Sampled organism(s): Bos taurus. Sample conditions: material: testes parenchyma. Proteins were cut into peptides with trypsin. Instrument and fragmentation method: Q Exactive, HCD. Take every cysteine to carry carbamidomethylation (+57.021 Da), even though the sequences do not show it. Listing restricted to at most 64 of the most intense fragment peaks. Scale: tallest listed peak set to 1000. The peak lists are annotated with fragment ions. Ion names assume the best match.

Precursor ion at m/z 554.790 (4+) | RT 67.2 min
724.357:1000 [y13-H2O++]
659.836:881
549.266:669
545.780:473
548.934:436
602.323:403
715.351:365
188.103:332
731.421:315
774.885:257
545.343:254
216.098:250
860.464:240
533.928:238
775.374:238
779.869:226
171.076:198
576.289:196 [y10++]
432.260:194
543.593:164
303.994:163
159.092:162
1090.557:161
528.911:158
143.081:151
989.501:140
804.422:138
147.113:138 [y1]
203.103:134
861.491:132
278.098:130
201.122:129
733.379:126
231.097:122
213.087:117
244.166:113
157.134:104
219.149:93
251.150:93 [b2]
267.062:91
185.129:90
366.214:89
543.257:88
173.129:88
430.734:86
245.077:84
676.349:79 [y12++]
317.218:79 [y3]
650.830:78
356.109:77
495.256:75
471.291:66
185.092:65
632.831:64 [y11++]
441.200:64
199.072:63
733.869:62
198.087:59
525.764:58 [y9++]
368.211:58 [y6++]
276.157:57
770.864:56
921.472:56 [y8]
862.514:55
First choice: LHLGTTQNSLTEADFRDLGK (high, 99%)
Modified residues: none; Formula: C95H154N28O33; Explained intensity: 16%; From protein: Vacuolar protein sorting-associated protein 4B (VPS4B, Q0VD48); Stretches of unproven order: L1-H2, L3-N8, A13-D14, F15-D17, L18-G19